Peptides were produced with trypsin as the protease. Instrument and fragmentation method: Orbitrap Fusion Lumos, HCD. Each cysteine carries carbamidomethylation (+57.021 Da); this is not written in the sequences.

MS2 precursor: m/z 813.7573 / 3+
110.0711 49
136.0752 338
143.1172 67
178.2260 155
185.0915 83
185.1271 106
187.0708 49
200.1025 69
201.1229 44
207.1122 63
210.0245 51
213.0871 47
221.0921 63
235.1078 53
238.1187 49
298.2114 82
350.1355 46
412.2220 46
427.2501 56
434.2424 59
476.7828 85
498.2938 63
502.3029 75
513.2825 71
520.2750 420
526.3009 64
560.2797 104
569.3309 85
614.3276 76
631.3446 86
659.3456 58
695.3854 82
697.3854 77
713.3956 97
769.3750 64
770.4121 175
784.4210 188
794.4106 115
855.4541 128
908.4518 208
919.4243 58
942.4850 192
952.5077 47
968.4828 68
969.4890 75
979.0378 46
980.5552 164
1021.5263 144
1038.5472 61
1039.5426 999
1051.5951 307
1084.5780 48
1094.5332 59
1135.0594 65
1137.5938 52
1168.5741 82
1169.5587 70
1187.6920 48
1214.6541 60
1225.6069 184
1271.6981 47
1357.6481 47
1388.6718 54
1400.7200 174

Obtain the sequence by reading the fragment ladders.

For the precursor at m/z 813.7573 in charge state 3+, the neutral mass is 2438.250 Da.

Here is the y series, read from the C-terminus and starting from water plus a proton (19.018):
y1 185.1271: +166.1093 = R(+10.01)
y2 298.2114: +113.0843 = L/I
y3 427.2501: +129.0387 = E
y4 498.2938: +71.0437 = A
y5 569.3309: +71.0371 = A
y6 697.3854: +128.0545 = Q
y7 784.4210: +87.0356 = S
y8 855.4541: +71.0331 = A
y9 942.4850: +87.0309 = S
y10 1039.5426: +97.0576 = P
y11 1168.5741: +129.0315 = E
y12 1225.6069: +57.0328 = G
y13 1388.6718: +163.0649 = Y
Whole peptide (MH+) minus the last y ion: 1050.59 = an unresolved gap

We read the b series from the N-terminus, starting from a proton (1.007):
b ion 513.2825: +512.2752 = an unresolved gap
b ion 614.3276: +101.0451 = T
b ion 713.3956: +99.0680 = V
b ion 770.4121: +57.0165 = G
b ion 980.5552: +210.1431 = possibly L/I + P (order not shown)
b ion 1051.5951: +71.0399 = A
b ion 1214.6541: +163.0590 = Y
b ion 1400.7200: +186.0659 = possibly W, or A + D, or E + G (order not shown)

The steps fix [512.2752 Da]TVG[210.1431 Da]AYGEPSASQAAELR[Label:13C(6)15N(4)], where a mass stands for residues that they leave open. Any L could be I.

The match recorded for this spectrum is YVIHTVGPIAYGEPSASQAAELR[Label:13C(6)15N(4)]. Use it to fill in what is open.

YVIH accounts for the 512.2752 gap (calc. 512.275).
PI accounts for the 210.1431 gap (calc. 210.137).
Its calculated mass is 2438.247 Da, and the precursor gives 2438.250.

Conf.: very high
Ion assignments:
- 110.0711: imm. H
- 136.0752: imm. Y
- 185.0915: internal-PS
- 185.1271: y1
- 187.0708: internal-GE
- 200.1025: internal-QA
- 201.1229: internal-TV
- 207.1122: internal-AY-CO
- 221.0921: internal-YG
- 235.1078: internal-AY
- 298.2114: y2
- 350.1355: internal-YGE
- 427.2501: y3
- 434.2424: b8++
- 498.2938: y4
- 513.2825: b4
- 520.2750: y10++
- 526.3009: b10++
- 569.3309: y5
- 614.3276: b5
- 695.3854: b6-H2O
- 697.3854: y6
- 713.3956: b6
- 770.4121: b7
- 784.4210: y7
- 855.4541: y8
- 942.4850: y9
- 980.5552: b9
- 1021.5263: y10-H2O
- 1039.5426: y10
- 1051.5951: b10
- 1168.5741: y11
- 1214.6541: b11
- 1225.6069: y12
- 1271.6981: b12
- 1388.6718: y13
- 1400.7200: b13